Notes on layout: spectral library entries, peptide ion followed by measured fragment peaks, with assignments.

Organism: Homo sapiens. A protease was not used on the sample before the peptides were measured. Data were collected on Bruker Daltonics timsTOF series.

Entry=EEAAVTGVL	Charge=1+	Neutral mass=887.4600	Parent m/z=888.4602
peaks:
• 214.1470=3%
• 259.0900=7% <b2>
• 270.1510=4%
• 272.1560=4% <AVT internal>
• 284.1160=5%
• 296.1560=3%
• 299.1550=3%
• 311.1680=3%
• 312.1130=40%
• 312.1940=8%
• 325.1800=5%
• 329.1880=6%
• 330.1210=24% <b3>
• 330.2160=4%
• 331.1320=6%
• 334.0860=3%
• 342.1230=6%
• 355.1510=20%
• 358.1520=18%
• 365.1530=7%
• 368.1350=3%
• 371.1900=5% <EAAV internal>
• 373.1690=10% <a4>
• 383.1440=33%
• 384.1570=5%
• 387.1630=7%
• 389.2370=12% <y4>
• 401.1610=48% <b4>
• 401.3010=4%
• 416.1720=4%
• 417.1610=6%
• 428.2420=16%
• 429.1910=16%
• 430.2240=6%
• 440.2110=6%
• 444.2390=24%
• 454.2250=17%
• 455.2110=32%
• 458.2180=14%
• 466.1770=8%
• 471.2830=8%
• 472.2310=38% <a5>
• 482.2230=14% <b5-H2O>
• 483.1980=8%
• 485.1900=31%
• 488.2000=11%
• 488.3000=14% <y5>
• 495.2480=6%
• 499.2850=9%
• 500.2310=53% <b5>
• 502.2100=5%
• 530.2460=16%
• 539.2380=10%
• 541.2260=48%
• 551.2500=4%
• 553.2460=5%
• 554.2750=13%
• 556.2660=9%
• 559.2310=20%
• 559.3410=5% <y6>
• 569.2580=10%
• 583.2680=33% <b6-H2O>
• 587.2600=10%
• 595.2650=6%
• 600.3260=4%
• 601.2760=39% <b6>
• 604.2510=4%
• 612.3240=4%
• 613.2850=13%
• 622.2790=10%
• 624.2880=6%
• 630.3060=8% <a7>
• 640.2890=66% <b7-H2O>
• 641.3770=6%
• 656.3180=6%
• 658.2990=100% <b7>
• 660.2900=11%
• 669.3590=8%
• 671.2470=3%
• 674.3560=3%
• 676.4260=4%
• 679.3100=3%
• 686.3270=10%
• 688.3890=3%
• 697.3750=2%
• 713.3480=7%
• 723.3470=4%
• 729.3710=16% <a8>
• 739.3520=36% <b8-H2O>
• 753.3840=5%
• 756.3690=6%
• 757.3660=77% <b8>
• 759.1050=3%
• 800.3460=4%
• 808.4110=4%
• 826.4260=9%
• 835.3380=3%
• 852.4280=9%
• 870.4530=26% <precursor-H2O>
• 873.3430=3%
$$$$
Probability: 0.99

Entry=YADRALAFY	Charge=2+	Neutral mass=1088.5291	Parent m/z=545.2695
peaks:
• 324.6520=1%
• 329.1430=5% <y2>
• 374.1270=1%
• 412.2730=1%
• 429.5910=1%
• 444.1430=1%
• 448.2320=2%
• 451.2040=1%
• 504.2940=1%
• 506.2270=3% <b4>
• 514.2520=1%
• 521.4410=2%
• 523.1400=1%
• 527.2890=2%
• 536.2390=1%
• 542.7120=2%
• 559.3340=2%
• 560.2480=2% <b5-NH3>
• 576.6930=1%
• 577.2760=2% <b5>
• 578.2720=3%
• 582.1430=1%
• 586.3230=1%
• 589.0690=2%
• 595.3050=2%
• 598.3270=5%
• 599.8590=1%
• 616.1170=1%
• 628.3200=2%
• 630.8660=2%
• 641.0840=1%
• 645.3250=1%
• 646.3610=2%
• 648.3060=3%
• 654.3140=2%
• 662.3530=10% <a6>
• 672.3380=2% <b6-H2O>
• 688.3760=2%
• 690.3520=25% <b6>
• 701.3910=1%
• 714.3160=1%
• 716.3340=2%
• 717.4090=2%
• 725.3400=2%
• 733.3960=28% <a7>
• 740.3990=2% <y6>
• 743.3800=1% <b7-H2O>
• 745.3910=3%
• 746.3900=5%
• 756.3520=2%
• 760.3540=2%
• 761.3880=100% <b7>
• 763.3900=5%
• 766.2720=1%
• 790.7790=1%
• 796.3730=2%
• 807.4300=1%
• 828.4370=1%
• 830.4330=4%
• 842.4040=1%
• 849.4410=1%
• 855.4300=13% <y7>
• 869.4840=2%
• 878.4430=2%
• 880.4620=37% <a8>
• 888.4990=1%
• 889.3180=2%
• 905.4340=1%
• 908.4570=51% <b8>
• 926.4700=13% <y8>
• 926.5640=1%
• 936.3360=2%
• 945.5460=2%
• 987.4810=1%
• 997.5780=4%
• 1065.5120=2%
• 1088.5580=4%
• 1143.6960=2%
$$$$
Probability: 0.99

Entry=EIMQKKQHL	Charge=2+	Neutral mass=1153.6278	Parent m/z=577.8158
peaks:
• 215.1340=1% <a2>
• 243.1280=3% <b2>
• 269.1570=2% <y2>
• 349.1860=1%
• 356.1660=1% <b3-H2O>
• 367.2390=1%
• 374.1680=3% <b3>
• 380.1870=2% <y3-NH3>
• 382.7290=2% <y6-NH3^2>
• 385.2490=2% <QKK internal>
• 391.7150=1%
• 400.2110=2%
• 457.7540=3%
• 484.2170=1% <b4-H2O>
• 489.2630=1%
• 489.7640=2%
• 495.2490=2%
• 512.2710=14% <b8^2>
• 513.7930=1%
• 522.3070=3% <KKQH internal>
• 525.3070=7% <y4>
• 545.7950=1%
• 605.3480=2%
• 632.3470=1%
• 636.3760=1% <y5-NH3>
• 645.3410=2%
• 650.3700=7%
• 651.3580=2%
• 653.4050=14% <y5>
• 668.3730=1%
• 701.3660=1%
• 740.4060=1% <b6-H2O>
• 746.4290=3%
• 753.4190=2%
• 758.4190=2% <b6>
• 763.4560=2%
• 764.4300=10% <y6-NH3>
• 781.4550=24% <y6>
• 799.4210=2%
• 850.4540=1%
• 868.4600=4% <b7-H2O>
• 886.4820=2% <b7>
• 895.4690=5% <y7-NH3>
• 912.5060=35% <y7>
• 961.4940=2%
• 979.5220=2%
• 995.5360=8%
• 1005.5280=10% <b8-H2O>
• 1024.5370=7%
• 1041.5400=18%
• 1081.6340=2%
• 1091.5850=2%
• 1109.6250=2%
• 1119.5900=7%
• 1136.6121=50%
• 1154.6260=100% <precursor>
$$$$
Probability: 0.99